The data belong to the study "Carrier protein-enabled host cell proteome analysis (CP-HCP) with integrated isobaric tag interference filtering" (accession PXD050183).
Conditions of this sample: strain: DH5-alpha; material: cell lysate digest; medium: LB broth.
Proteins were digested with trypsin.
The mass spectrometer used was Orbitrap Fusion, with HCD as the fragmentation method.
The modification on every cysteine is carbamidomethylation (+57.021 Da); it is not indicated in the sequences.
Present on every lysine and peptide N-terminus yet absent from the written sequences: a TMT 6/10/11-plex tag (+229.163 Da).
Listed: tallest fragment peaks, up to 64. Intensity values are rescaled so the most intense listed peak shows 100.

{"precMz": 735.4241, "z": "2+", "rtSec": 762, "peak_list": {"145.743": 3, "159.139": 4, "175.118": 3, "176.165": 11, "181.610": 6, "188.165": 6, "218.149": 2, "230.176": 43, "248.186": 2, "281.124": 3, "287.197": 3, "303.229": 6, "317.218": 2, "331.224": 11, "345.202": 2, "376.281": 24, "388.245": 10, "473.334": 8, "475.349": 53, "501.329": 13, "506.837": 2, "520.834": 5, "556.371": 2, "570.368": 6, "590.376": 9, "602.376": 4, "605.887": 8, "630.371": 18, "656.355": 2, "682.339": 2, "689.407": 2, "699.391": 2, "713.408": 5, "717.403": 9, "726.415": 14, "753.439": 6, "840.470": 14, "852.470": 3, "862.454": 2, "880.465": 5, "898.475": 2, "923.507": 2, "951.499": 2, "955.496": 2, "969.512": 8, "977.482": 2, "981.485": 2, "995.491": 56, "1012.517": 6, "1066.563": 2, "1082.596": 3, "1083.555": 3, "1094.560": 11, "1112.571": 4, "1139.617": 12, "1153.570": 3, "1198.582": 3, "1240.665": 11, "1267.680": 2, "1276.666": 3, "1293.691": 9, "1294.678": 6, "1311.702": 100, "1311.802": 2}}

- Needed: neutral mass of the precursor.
  1468.834 Da, i.e. (m/z − 1.00728) × 2.

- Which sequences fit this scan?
  TGLESYDVK, very high

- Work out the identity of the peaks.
  303.23 a1 | 331.22 b1 | 376.28 y1 | 388.25 b2 | 473.33 a3 | 475.35 y2 | 501.33 b3 | 590.38 y3 | 602.38 a4 | 630.37 b4 | 689.41 a5 | 699.39 b5-H2O | 717.40 b5 | 726.42 precursor-H2O++ | 753.44 y4 | 840.47 y5 | 852.47 a6 | 862.45 b6-H2O | 880.47 b6 | 951.50 y6-H2O | 969.51 y6 | 977.48 b7-H2O | 995.49 b7 | 1066.56 a8 | 1082.60 y7 | 1094.56 b8 | 1139.62 y8

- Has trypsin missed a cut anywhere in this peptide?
  No.

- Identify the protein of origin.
  Protein GnsA (gnsA, P0AC92), residues 45 to 53; number of other genes with the same peptide: 1.

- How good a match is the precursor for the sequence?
  Error +10.7 ppm vs. calculated m/z 735.4162.

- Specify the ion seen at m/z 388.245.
  m/z 388.245 is b2: the first 2 residues (TG), charge 1+.